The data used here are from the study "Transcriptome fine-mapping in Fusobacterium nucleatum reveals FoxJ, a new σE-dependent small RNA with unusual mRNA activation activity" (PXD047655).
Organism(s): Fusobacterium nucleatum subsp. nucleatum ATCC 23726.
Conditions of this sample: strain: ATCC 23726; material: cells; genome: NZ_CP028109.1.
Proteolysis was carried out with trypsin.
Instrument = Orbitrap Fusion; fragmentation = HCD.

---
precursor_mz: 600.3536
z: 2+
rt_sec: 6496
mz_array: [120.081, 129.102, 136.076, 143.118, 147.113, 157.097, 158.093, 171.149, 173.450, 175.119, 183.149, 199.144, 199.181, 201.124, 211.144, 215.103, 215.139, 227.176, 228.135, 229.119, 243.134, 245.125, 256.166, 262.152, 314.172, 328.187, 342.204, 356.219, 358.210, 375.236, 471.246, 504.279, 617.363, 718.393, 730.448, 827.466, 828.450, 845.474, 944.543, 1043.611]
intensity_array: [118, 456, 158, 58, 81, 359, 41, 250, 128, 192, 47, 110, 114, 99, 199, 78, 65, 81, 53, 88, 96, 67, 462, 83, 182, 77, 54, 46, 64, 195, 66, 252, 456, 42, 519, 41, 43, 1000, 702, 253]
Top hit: GVVVDILELSR
Certainty: 0.99
Modifications: none
Elemental formula: C53H94N14O17
Matched intensity: 88%
Bond coverage: 9 of 10
Measured neutral mass: 1198.693 Da
Residues whose order the peaks leave open: G1-V2
Matched peaks: 175.119: y1, 262.152: y2, 375.236: y3, 504.279: y4, 617.363: y5, 730.448: y6, 845.474: y7, 944.543: y8, 1043.611: y9, 157.097: b2, 256.166: b3, 158.093: y1-NH3, 245.125: y2-NH3, 358.210: y3-NH3, 827.466: y7-H2O, 828.450: y7-NH3, 129.102: a2, 171.149: internal-VV-CO, 199.144: internal-VV, 199.181: internal-IL-CO, 201.124: internal-LS, 215.103: internal-VD, 215.139: internal-LE-CO, 227.176: internal-IL, 229.119: internal-DI, 243.134: internal-LE, 314.172: internal-VVD, 328.187: internal-VDI, 342.204: internal-DIL, 356.219: internal-ILE, 471.246: internal-DILE